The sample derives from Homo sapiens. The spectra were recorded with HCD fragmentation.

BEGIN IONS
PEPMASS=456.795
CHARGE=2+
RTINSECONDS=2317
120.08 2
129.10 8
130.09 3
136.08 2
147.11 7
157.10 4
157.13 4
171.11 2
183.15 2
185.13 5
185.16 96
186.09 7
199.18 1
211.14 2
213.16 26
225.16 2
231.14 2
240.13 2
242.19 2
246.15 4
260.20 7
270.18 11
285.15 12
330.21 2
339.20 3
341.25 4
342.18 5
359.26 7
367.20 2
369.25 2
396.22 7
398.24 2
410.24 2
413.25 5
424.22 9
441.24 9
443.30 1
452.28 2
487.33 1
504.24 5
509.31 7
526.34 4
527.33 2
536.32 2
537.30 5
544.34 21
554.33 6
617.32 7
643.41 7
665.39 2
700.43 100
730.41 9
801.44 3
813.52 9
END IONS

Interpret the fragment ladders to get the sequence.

The precursor has m/z 456.795 and charge 2+, which gives a neutral mass of 911.575 Da.

y series (read from the C-terminus; start 19.018, water plus a proton):
y1 147.11: +128.09 = K
y2 260.20: +113.09 = L/I
y3 359.26: +99.06 = V
y5 544.34: +185.08 = tentatively A + N, or G + Q, order unknown
y6 643.41: +99.07 = V
y7 700.43: +57.02 = G
y8 813.52: +113.09 = L/I
How far from the last y ion to MH+? 99.06 = V

From a start of one proton (1.007), the b ions read from the N-terminal end:
b2 213.16: +212.15 = tentatively L/I + V, order unknown
b3 270.18: +57.02 = G
b4 369.25: +99.07 = V
b6 554.33: +185.08 = tentatively A + N, or G + Q, order unknown
From the last b ion up to MH+ less water: 340.24 = a gap of unknown composition

Reading, N- to C-terminus: VLGV(185.08 Da)VLK (unresolved stretches are given as masses). Any L could be I.

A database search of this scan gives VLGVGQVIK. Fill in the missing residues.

The gap of 185.08 is GQ, calculated 185.080.
The peptide's calculated mass is 911.580 Da.

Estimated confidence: 99%
Peak assignments: y1-H2O (129.10), y1-NH3 (130.09), y1 (147.11), int GV (157.10), int LG (171.11), a2 (185.16), int GQ (186.09), b2 (213.16), a3 (242.19), y2 (260.20), b3 (270.18), int VGQ (285.15), y3-H2O (341.25), int GVGQ (342.18), y3 (359.26), b4 (369.25), int GQVI (398.24), a6 (526.34), b6-H2O (536.32), b6-NH3 (537.30), y5 (544.34), b6 (554.33), y6 (643.41), y7 (700.43), y8 (813.52)